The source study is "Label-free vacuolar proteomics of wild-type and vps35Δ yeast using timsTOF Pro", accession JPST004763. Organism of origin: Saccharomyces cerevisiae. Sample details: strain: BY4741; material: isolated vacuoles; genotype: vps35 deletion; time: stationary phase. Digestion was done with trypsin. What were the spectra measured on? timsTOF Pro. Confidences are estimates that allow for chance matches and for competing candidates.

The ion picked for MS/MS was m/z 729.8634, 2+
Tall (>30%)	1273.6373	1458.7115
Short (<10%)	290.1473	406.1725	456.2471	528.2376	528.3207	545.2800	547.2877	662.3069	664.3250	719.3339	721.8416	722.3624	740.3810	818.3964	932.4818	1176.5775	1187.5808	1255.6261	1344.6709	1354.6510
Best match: NAPSGTLVGDKEDR
Chance of being right: 99%
Could also be: none close
Calculated mass: 1457.7110 Da | Error: +0.8 ppm | Matched intensity: 94% | Bond coverage: 10 of 13 | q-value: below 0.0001 | Organism: Saccharomyces cerevisiae | Precursor neutral mass: 1457.712 Da
Peaks accounted for: 290.1473 (y2) | 456.2471 (int. PSGTL) | 528.2376 (b6) | 545.2800 (y10(2+)) | 547.2877 (y4) | 662.3069 (y5) | 664.3250 (y13-17(2+)) | 719.3339 (y6) | 740.3810 (b8) | 818.3964 (y7) | 1176.5775 (y11) | 1255.6261 (y12-18) | 1273.6373 (y12) | 1344.6709 (y13) | 1458.7115 (parent)